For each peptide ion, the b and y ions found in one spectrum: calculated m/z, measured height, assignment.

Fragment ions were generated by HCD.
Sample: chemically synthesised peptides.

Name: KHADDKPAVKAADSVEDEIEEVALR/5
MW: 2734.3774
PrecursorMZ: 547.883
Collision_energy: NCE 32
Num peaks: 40
175.119 480 y1
180.124 20 y3++
229.658 90 y4++
266.161 110 b2
284.130 40 b5++
288.203 310 y2
294.179 20 y5++
337.198 30 b3
348.177 70 b6++
358.701 30 y6++
359.240 939 y3
396.704 20 b7++
452.225 110 b4
458.309 749 y4
478.916 40 b14+++
481.756 60 b9++
511.939 60 b15+++
537.277 20 y9++
545.804 30 b10++
554.953 130 b16+++
567.252 120 b5
581.322 50 b11++
587.351 999 y5
593.295 729 b17+++
616.841 80 b12++
636.310 200 b18+++
651.333 30 y11++
674.354 140 b13++
694.849 40 y12++
695.347 140 b6
716.394 999 y6
717.018 20 b20+++
717.870 220 b14++
767.405 280 b15++
823.399 30 y15++
829.478 30 y7
831.926 230 b16++
889.439 370 b17++
953.961 410 b18++
962.505 50 b9

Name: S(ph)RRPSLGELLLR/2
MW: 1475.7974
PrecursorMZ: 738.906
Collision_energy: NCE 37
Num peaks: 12
175.119 909 y1
288.203 120 y2
324.107 90 b2
499.306 90 y9++
514.371 360 y4
538.766 60 b9++
577.356 490 y10++
655.407 390 y11++
700.435 110 y6
813.519 70 y7
997.604 999 y9
1153.705 140 y10

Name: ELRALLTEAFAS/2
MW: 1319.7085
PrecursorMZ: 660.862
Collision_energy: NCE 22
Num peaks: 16
106.050 30 y1
177.087 230 y2
324.155 150 y3
395.193 40 y4
463.769 200 b8++
499.287 929 b9++
524.235 20 y5
572.822 999 b10++
583.356 60 b5
608.340 749 b11++
625.283 50 y6
696.440 110 b6
797.488 80 b7
926.531 130 b8
997.568 779 b9
1144.636 330 b10

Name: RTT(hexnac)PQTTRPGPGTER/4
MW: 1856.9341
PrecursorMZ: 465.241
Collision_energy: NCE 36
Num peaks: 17
175.119 639 y1
258.156 30 b2
280.145 110 y5++
304.162 10 y2
357.182 140 y7++
432.893 50 y12+++
435.233 20 y8++
462.231 60 y4
485.757 120 y9++
536.281 260 y10++
559.283 190 y5
600.310 80 y11++
616.305 210 y6
648.836 290 y12++
650.336 20 b10++
713.358 999 y7
727.373 230 b12++

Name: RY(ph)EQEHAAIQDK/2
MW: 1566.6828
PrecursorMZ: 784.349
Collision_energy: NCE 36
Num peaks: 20
147.113 50 y1
262.140 170 y2
390.198 190 y3
462.174 659 b6++
497.693 689 b7++
503.282 200 y4
529.181 30 b3
533.211 999 b8++
574.320 130 y5
589.753 230 b9++
645.357 90 y6
653.782 120 b10++
657.239 40 b4
711.296 210 b11++
786.282 240 b5
923.341 230 b6
994.378 200 b7
1065.415 230 b8
1178.499 170 b9
1306.558 30 b10

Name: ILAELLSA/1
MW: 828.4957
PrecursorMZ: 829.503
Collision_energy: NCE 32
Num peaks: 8
177.087 50 y2
227.175 350 b2
290.171 30 y3
298.213 210 b3
403.255 20 y4
427.255 999 b4
540.339 460 b5
653.423 50 b6

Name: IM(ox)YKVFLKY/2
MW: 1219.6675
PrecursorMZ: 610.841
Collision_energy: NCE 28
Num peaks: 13
182.081 999 y1
261.127 559 b2
310.176 919 y2
424.190 120 b3
520.304 519 b8++
552.285 80 b4
554.299 559 y8++
570.329 240 y4
797.492 200 y6
798.422 440 b6
911.506 799 b7
960.555 759 y7
1107.591 160 y8

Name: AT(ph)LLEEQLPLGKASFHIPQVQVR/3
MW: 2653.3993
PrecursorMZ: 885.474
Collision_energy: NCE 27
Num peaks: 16
175.119 70 y1
274.187 80 y2
366.142 30 b3
479.227 40 b4
488.788 60 y8++
641.357 40 y11++
726.426 909 y6
733.915 110 y13++
838.983 999 y15++
895.525 280 y16++
908.456 70 b16++
959.555 260 y17++
964.998 160 b17++
1024.076 370 y18++
1088.597 470 y19++
1145.139 180 y20++

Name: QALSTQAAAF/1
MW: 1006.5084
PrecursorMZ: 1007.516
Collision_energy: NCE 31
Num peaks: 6
166.086 228 y1
200.103 911 b2
313.187 999 b3
400.219 329 b4
501.267 582 b5
700.362 341 b7